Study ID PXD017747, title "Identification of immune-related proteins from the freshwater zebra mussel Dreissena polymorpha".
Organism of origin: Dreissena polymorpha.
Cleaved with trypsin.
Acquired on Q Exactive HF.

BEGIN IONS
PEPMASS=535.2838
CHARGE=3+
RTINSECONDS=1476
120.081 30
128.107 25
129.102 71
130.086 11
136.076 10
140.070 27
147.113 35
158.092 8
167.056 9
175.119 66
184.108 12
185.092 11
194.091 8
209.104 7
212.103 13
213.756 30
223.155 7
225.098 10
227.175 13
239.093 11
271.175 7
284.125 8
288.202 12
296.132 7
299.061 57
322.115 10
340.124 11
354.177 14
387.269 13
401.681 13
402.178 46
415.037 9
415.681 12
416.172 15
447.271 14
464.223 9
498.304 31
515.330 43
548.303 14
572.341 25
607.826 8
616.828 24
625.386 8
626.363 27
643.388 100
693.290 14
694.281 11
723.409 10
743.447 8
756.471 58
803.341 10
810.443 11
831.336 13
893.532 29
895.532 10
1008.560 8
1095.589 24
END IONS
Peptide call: QTAAHSDHLQQVLR - 99%
PTMs: none
Mass error: +4.3 ppm
Share of listed intensity explained: 54%
Backbone bonds with an ion: 10 of 13
Organism: Dreissena polymorpha
Stretches of unproven order: Q1-A4
Fragment matches:
- y1+ +R, 175.119
- y2+ +L, 288.202
- y3+ +V, 387.269
- y4+ +Q, 515.330
- y5+ +Q, 643.388
- y6+ +L, 756.471
- y7+ +H, 893.532
- y7++, 447.271
- y8+ +D, 1008.560
- y9+ +S, 1095.589
- y9++, 548.303
- y10++ +H, 616.828
- y1-NH3+, 158.092
- y2-NH3+, 271.175
- y4-NH3+, 498.304
- y5-NH3+, 626.363
- y10-H2O++, 607.826
- b2-H2O+, 212.103
- b3-NH3+, 284.125
- b4-H2O+, 354.177
- b7-H2O+, 693.290
- b7-NH3+, 694.281
- b8-NH3+, 831.336
- b8-H2O++, 415.681
- b8-NH3++, 416.172
- int AH, 209.104
- int HS, 225.098
- int HSD-H2O, 322.115
- int HSD, 340.124